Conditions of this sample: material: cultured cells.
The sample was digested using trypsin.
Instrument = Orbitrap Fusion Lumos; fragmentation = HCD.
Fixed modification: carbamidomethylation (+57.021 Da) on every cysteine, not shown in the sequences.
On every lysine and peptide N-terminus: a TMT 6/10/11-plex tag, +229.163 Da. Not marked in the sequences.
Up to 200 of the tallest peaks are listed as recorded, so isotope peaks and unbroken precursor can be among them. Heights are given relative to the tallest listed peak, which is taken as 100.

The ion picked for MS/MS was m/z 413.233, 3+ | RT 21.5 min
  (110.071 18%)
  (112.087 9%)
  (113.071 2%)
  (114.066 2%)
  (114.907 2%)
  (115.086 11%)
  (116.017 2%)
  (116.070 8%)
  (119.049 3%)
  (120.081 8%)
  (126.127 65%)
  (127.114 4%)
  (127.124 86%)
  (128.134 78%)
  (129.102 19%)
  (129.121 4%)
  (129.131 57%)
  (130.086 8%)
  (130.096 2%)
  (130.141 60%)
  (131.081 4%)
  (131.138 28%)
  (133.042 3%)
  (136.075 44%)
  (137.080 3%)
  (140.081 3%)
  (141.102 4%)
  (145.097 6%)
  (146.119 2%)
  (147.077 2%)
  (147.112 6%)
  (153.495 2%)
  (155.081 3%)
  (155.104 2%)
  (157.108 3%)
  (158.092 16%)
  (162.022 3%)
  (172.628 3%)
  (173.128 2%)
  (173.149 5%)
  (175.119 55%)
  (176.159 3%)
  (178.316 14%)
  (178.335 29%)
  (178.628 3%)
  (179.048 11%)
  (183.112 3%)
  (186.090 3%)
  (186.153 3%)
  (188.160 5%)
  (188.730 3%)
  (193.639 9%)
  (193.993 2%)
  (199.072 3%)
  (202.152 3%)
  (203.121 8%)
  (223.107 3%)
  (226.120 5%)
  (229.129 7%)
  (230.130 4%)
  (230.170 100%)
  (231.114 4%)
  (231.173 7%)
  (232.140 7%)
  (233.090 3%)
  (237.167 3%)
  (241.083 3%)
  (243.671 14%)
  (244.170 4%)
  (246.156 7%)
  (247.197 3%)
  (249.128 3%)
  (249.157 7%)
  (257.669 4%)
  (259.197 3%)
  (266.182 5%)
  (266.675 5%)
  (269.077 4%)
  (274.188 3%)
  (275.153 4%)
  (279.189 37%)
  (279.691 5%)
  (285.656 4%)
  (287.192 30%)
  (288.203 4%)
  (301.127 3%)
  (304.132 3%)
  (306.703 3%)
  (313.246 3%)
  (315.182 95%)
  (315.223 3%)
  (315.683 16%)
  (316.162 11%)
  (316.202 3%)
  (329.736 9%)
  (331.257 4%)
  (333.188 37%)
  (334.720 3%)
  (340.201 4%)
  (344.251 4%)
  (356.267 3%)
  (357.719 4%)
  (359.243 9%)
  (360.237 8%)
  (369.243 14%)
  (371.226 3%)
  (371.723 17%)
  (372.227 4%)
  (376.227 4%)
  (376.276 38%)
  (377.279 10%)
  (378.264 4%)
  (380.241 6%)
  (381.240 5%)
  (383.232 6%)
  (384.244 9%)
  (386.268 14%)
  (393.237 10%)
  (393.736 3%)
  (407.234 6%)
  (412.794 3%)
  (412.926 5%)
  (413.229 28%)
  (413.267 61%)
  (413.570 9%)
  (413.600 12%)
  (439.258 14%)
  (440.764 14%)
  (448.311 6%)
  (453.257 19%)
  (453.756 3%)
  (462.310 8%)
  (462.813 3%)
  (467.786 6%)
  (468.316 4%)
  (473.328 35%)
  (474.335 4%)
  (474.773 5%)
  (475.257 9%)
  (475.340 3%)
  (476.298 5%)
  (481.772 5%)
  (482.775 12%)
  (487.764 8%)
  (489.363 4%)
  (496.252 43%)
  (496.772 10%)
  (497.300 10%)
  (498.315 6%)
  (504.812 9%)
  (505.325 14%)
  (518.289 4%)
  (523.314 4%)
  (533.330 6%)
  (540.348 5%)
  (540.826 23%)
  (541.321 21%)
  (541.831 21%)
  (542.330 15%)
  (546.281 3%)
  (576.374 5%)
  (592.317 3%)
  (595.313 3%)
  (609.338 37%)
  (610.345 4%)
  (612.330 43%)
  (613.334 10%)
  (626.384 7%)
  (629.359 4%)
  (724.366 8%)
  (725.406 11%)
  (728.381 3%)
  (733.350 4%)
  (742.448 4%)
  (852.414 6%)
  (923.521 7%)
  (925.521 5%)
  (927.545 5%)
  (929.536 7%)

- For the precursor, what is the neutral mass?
  Neutral mass: 1236.677 Da; formula: (m/z − 1.00728) × 3.

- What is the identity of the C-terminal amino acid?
  That is arginine (R).

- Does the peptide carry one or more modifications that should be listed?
  No modification to report.

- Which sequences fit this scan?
  - RQDLYSAR, confident

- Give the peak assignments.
  112.087 Imm-R-NH3, 126.127 tag reporter, 127.124 tag reporter, 128.134 tag reporter, 129.131 tag reporter, 130.141 tag reporter, 131.138 tag reporter, 136.075 Imm-Y, 137.080 Imm-Y 13C, 157.108 y1-H2O, 158.092 y1-NH3, 175.119 y1, 193.639 b1++, 229.129 y2-NH3, 230.170 whole tag, 231.173 whole tag 13C, 246.156 y2, 249.157 b2-NH3++, 257.669 b2++, 315.182 b3++, 315.683 b3++ 13C, 316.162 y3-NH3, 333.188 y3, 371.723 b4++, 372.227 b4++ 13C, 386.268 b1, 407.234 precursor-H2O+++, 453.257 b5++, 453.756 b5++ 13C, 487.764 b6-H2O++, 496.252 y4, 496.772 b6++, 497.300 b2-NH3, 592.317 y5-NH3, 609.338 y5, 610.345 y5 13C, 612.330 b3-NH3, 613.334 b3-NH3 13C, 629.359 b3, 724.366 y6, 725.406 b4-NH3, 742.448 b4, 852.414 y7